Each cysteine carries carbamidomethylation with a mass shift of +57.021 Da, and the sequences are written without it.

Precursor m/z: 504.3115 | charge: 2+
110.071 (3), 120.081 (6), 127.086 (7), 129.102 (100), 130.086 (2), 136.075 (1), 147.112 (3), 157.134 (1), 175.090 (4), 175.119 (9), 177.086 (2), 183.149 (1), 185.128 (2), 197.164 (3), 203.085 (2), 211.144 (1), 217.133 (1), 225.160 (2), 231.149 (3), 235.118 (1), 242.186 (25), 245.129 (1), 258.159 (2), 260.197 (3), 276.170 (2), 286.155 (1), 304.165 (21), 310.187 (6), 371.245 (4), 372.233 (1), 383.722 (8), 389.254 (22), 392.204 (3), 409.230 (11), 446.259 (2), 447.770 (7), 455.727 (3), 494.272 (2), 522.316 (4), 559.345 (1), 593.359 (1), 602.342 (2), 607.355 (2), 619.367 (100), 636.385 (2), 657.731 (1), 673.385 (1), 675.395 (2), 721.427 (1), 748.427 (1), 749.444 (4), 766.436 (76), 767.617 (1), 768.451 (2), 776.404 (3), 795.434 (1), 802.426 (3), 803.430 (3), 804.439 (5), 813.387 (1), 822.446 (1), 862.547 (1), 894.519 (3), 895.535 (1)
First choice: IKFPLPHR (firm)
Modifications: none; Formula: C49H78N14O9; Source protein: Large ribosomal subunit protein eL20 (RPL18A, Q02543); Location: 150-157
Fragment matches:
- y1, 175.119
- y3, 409.230
- y4, 522.316
- y5, 619.367
- y5²⁺, 310.187
- y6, 766.436
- y6²⁺, 383.722
- y7²⁺, 447.770
- b2, 242.186
- b3, 389.254
- y3-NH3, 392.204
- y5-NH3, 602.342
- b2-NH3, 225.160
- b3-H2O, 371.245
- PL-CO internal, 183.149
- PL internal, 211.144
- FP-CO internal, 217.133
- PH internal, 235.118
- FP internal, 245.129
- KF internal, 276.170
- imm H, 110.071
- imm F, 120.081

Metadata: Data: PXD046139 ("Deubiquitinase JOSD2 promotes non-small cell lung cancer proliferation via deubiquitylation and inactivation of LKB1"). This one is from Homo sapiens. The peptides come from proteins digested with trypsin. Setup: Q Exactive Plus, HCD.